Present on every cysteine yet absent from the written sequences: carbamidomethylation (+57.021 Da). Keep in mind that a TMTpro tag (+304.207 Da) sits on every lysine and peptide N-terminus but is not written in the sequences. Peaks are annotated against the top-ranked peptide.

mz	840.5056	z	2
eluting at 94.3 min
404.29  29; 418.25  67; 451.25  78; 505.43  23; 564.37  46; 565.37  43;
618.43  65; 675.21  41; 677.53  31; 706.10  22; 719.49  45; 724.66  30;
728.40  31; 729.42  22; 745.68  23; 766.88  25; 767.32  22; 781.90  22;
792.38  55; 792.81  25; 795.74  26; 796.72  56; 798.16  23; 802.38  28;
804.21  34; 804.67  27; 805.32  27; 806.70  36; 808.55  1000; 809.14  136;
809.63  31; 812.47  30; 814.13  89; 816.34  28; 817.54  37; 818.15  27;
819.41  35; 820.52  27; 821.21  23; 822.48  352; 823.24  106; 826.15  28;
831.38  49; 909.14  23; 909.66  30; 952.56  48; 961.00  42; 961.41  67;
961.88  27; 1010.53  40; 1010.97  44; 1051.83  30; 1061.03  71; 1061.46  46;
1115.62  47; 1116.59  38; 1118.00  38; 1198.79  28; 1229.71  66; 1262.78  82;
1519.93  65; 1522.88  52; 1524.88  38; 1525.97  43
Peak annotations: y1 +K = 451.25 | y2 +L = 564.37 | y3 +L = 677.53 | y6 +GAM(ox) = 952.56 | y7 +Y = 1115.62 | y8 +F = 1262.78 | b1 +I = 418.25 | b2 +F = 565.37 | b3 +Y = 728.40 | b7 = 1116.59 | b8 +L = 1229.71
Possible peptides:
1. IFYGAM(ox)LLK [90%]
Modified residues: oxidation on M6
Share of listed intensity explained: 15%
Bond coverage: 6 of 8
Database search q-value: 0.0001
Observed mass: 1678.997 Da
Order not shown by the fragments: G4-M6

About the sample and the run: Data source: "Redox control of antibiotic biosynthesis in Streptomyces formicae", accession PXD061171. The sample originates from Streptomyces formicae. The sample: material: whole-cell biomass; medium: SFM agar; time: 5 days growth. Protease: trypsin. Precursors were fragmented using CID; instrument: Orbitrap Eclipse. Low-resolution MS/MS; allow 0.5 m/z on fragment masses.